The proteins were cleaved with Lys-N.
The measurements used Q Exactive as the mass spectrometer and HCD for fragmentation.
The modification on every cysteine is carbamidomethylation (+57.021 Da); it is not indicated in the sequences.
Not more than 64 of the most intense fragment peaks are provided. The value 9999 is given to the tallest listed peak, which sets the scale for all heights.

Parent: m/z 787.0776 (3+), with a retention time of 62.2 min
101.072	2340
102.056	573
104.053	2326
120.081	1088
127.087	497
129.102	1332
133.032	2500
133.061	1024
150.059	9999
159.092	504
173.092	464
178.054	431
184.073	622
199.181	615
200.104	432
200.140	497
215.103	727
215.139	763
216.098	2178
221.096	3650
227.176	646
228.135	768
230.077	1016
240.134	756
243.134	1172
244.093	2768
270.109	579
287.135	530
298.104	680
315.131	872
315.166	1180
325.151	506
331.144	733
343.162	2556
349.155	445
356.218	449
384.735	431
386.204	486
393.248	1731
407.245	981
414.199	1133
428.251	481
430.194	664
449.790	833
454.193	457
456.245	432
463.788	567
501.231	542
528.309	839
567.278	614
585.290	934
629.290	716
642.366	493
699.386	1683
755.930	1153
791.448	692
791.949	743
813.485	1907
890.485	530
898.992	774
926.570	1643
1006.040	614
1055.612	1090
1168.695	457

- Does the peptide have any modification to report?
  No, there is none to report.

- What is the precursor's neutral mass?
  2358.211 Da, from (m/z − 1.00728) × 3.

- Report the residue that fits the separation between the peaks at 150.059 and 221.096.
  That is a gap of 71.037, so it matches alanine (A) (residue mass 71.037).

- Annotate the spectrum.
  {"y1 +M": 150.059, "y2 +A": 221.096, "y3 +Q": 349.155, "b7": 813.485, "b7++": 407.245, "b8 +I": 926.570, "b8++": 463.788, "b9 +E": 1055.612, "b9++": 528.309, "b10 +I": 1168.695, "b11++ +D": 642.366, "b12++ +N": 699.386, "b13++ +L": 755.930, "b14++ +A": 791.448, "b16++ +SQ": 898.992, "b18++ +VD": 1006.040, "y3-H2O": 331.144, "b2-H2O": 240.134, "b4-NH3": 456.245, "b4-H2O++": 228.135, "b16-NH3++": 890.485, "internal LL-CO": 199.181, "internal QA": 200.104, "internal VD": 215.103, "internal IE-CO": 215.139, "internal SQ": 216.098, "internal LL": 227.176, "internal DN": 230.077, "internal IE": 243.134, "internal DQ": 244.093, "internal ASQ": 287.135, "internal DQA": 315.131, "internal SNL": 315.166, "internal IDN": 343.162, "internal LIE": 356.218, "internal NLAS": 386.204, "internal DNLA": 414.199, "internal SNLL": 428.251, "internal SQVD": 430.194, "immonium Q": 101.072, "immonium E": 102.056, "immonium M": 104.053, "b14++ isotope": 791.949}

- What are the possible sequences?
  KEKSNLLIEIDNLASQVDQAM, 99%

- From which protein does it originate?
  Uncharacterized protein (BOX15_Mlig010720g2, A0A267EM05), residues 162 to 182 (shared; other genes: 3).

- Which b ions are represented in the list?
  b7, b8, b9, b10, b11, b12, b13, b14, b16 and b18.